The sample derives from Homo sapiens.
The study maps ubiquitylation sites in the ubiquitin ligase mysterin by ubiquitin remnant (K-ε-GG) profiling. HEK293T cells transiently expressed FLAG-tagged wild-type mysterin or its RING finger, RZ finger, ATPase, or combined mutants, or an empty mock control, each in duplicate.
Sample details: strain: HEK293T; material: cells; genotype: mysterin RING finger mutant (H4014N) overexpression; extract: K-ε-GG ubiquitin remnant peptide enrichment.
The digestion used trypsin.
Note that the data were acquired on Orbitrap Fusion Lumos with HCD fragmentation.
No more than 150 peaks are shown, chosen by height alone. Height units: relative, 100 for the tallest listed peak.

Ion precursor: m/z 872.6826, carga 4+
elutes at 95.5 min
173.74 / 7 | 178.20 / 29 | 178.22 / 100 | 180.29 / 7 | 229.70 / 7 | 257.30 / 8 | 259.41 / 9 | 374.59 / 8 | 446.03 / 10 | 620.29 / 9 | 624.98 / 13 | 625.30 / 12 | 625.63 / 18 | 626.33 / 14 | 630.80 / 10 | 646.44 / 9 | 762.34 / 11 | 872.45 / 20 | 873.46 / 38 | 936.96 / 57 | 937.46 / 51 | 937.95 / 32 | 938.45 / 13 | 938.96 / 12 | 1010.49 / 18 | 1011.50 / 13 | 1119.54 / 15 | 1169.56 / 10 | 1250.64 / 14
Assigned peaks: 630.80: y10(2+), 936.96: y15(2+), 624.98: y15(3+), 1010.49: y16(2+), 1119.54: y18(2+), 1250.64: b11, 762.34: b7-H2O, 937.46: y15(2+) iso1, 937.95: y15(2+) iso2, 938.45: y15(2+) iso3
Sequence: EEAAEHIPLLFFAFPSAK(+114.04)DPTWEDRFPGR 60%
Neutral mass: 3486.701 Da